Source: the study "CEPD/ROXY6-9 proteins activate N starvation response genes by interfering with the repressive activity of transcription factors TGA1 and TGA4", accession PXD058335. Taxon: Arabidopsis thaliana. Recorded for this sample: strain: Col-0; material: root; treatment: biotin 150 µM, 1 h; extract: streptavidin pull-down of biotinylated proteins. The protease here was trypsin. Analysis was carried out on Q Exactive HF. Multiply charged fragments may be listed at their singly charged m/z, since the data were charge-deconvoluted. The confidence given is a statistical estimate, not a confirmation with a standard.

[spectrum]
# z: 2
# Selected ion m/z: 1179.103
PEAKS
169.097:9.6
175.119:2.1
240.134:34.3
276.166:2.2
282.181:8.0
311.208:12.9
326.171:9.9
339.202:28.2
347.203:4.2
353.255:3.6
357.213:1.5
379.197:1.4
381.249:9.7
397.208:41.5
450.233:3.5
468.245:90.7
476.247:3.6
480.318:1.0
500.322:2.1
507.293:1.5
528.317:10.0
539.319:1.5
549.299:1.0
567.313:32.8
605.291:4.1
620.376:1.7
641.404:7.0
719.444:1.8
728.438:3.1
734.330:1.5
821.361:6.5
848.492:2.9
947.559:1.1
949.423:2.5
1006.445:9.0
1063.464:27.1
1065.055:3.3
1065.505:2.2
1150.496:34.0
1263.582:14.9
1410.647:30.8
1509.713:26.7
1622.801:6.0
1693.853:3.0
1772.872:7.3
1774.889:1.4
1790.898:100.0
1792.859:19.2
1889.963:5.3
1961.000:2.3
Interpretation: (+27.99)-TVPAAVPAIVFLSGGQSEEEATR, good
Modified residues: formylation on the N-terminus
Molecular formula: C103H165N27O36
Monoisotopic mass: 2356.1911 Da
Matched intensity: 92%
Cleavages seen: 21 of 22
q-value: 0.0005
Measured neutral mass: 2356.191 Da
Residues whose order the peaks leave open: T1-V2
Matched peaks: 175.12 -> y1 | 276.17 -> y2 | 347.20 -> y3 | 476.25 -> y4 | 605.29 -> y5 | 734.33 -> y6 | 821.36 -> y7 | 949.42 -> y8 | 1006.45 -> y9 | 1063.46 -> y10 | 1150.50 -> y11 | 1263.58 -> y12 | 1410.65 -> y13 | 1509.71 -> y14 | 1622.80 -> y15 | 1693.85 -> y16 | 1790.90 -> y17 | 1889.96 -> y18 | 1961.00 -> y19 | 1065.06 -> y21++ | 326.17 -> b3 | 397.21 -> b4 | 468.25 -> b5 | 567.31 -> b6 | 848.49 -> b9 | 947.56 -> b10 | 1772.87 -> y17-H2O | 379.20 -> b4-H2O | 450.23 -> b5-H2O | 549.30 -> b6-H2O | 539.32 -> a6 | 169.10 -> internal-PA | 240.13 -> internal-PAA | 282.18 -> internal-PAI | 339.20 -> internal-VPAA | 381.25 -> internal-VPAI | 507.29 -> internal-PAAVPA | 528.32 -> internal-PAIVF | 641.40 -> internal-PAIVFL